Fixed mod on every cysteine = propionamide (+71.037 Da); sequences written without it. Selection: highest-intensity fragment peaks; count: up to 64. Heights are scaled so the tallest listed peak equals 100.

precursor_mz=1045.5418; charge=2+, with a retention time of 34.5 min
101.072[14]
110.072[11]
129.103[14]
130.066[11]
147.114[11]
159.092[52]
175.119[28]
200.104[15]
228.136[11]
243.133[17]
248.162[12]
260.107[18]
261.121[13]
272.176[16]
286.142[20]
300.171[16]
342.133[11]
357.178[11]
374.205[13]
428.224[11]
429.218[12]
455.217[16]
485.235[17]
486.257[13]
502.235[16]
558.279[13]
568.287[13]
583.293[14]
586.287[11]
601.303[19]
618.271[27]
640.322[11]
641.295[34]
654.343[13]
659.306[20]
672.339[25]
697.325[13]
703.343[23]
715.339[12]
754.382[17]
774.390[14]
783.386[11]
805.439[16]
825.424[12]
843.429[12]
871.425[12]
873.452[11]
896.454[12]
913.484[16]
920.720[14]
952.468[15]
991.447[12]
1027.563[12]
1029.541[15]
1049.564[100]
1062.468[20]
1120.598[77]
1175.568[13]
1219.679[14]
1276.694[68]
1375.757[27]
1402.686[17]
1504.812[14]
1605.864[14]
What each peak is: Imm-Q = 101.072; y1-H2O = 129.103; y1 = 147.114; GVA internal = 228.136; y2 = 248.162; b3 = 286.142; b4 = 357.178; b5 = 485.235; b6-H2O = 568.287; b6 = 586.287; b7-H2O = 697.325; b7 = 715.339; y8 = 805.439; a9 = 843.429; b9 = 871.425; b10-H2O = 952.468; y10 = 1049.564; y11 = 1120.598; y12 = 1219.679; y13 = 1276.694; y14 = 1375.757; y15 = 1504.812; y16 = 1605.864
Top hit: IGDAQTEVGVAPFGSSQVVTK
Estimated confidence: 0.99
PTMs: none; Chemical formula: C91H148N24O32; Mass error: -0.0 ppm; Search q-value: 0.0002; Precursor neutral mass: 2089.069 Da

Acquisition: The proteins were cleaved with trypsin. MS instrument: Q Exactive.